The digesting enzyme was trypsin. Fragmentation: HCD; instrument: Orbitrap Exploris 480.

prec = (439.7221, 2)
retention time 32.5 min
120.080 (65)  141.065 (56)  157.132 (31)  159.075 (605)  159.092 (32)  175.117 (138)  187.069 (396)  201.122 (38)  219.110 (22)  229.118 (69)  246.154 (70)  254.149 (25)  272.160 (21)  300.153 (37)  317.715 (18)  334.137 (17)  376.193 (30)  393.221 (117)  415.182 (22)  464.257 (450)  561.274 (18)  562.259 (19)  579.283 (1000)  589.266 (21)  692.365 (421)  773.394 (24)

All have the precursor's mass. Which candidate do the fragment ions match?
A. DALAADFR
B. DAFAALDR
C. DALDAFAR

C. Matching b and y ions: 5 for A, 4 for B and 9 for C.

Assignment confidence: confident
Matched peaks: 120.08 -> immonium F, 159.08 -> a2, 175.12 -> y1, 187.07 -> b2, 201.12 -> internal LD-CO, 219.11 -> internal AF, 229.12 -> internal LD, 246.15 -> y2, 272.16 -> a3, 300.15 -> b3, 334.14 -> internal DAF, 376.19 -> y3-NH3, 393.22 -> y3, 415.18 -> b4, 464.26 -> y4, 561.27 -> y5-H2O, 562.26 -> y5-NH3, 579.28 -> y5, 692.37 -> y6